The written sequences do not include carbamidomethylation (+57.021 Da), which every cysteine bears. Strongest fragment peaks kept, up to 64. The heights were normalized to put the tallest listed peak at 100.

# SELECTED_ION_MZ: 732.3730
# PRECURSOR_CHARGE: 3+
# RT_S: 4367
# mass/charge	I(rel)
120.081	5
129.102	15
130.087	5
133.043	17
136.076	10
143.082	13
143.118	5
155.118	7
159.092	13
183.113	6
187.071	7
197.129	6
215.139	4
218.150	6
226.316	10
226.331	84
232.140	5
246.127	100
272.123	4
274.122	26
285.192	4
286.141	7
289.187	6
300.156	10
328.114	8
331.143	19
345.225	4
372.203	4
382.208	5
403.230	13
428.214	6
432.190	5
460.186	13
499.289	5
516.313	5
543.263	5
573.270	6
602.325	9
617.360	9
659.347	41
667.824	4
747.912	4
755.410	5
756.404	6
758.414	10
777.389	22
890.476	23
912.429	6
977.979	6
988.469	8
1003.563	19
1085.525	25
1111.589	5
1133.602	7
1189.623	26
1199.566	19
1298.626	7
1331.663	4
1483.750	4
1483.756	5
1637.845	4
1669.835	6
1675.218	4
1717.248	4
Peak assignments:
232.140,y2 +GR
345.225,y3 +L
602.325,y6 +GEA
659.347,y7 +G
758.414,y8 +V
988.469,y10 +DD
1085.525,y11 +P
543.263,y11++
1199.566,y12 +N
1298.626,y13 +V
1483.750,y15 +GK
1669.835,y16 +W
143.082,b2 +AA
272.123,int. DVG
285.192,int. GKV
328.114,int. PDD
372.203,int. WGK
159.092,immonium W
Assignment: AAVNGLWGKVNPDDVGGEALGR, 90%
Formula: C95H151N29O31
Monoisotopic mass: 2194.1131 Da
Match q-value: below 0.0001
Neutral mass: 2194.097 Da
Residues the ladder does not order: V3-L6, G8-K9, G17-A19, G21-R22

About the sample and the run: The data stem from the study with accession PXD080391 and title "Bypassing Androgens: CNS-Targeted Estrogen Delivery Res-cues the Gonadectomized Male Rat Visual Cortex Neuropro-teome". The sample material stems from Rattus norvegicus. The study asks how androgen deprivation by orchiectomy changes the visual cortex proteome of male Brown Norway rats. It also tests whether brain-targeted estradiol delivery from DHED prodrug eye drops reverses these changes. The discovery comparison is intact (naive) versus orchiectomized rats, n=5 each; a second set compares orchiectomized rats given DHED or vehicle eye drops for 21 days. Sample conditions: strain: Brown Norway; material: visual cortex; treatment: orchiectomy. Peptides were produced with trypsin as the protease. The experiment used Orbitrap Exploris 480 as its mass spectrometer.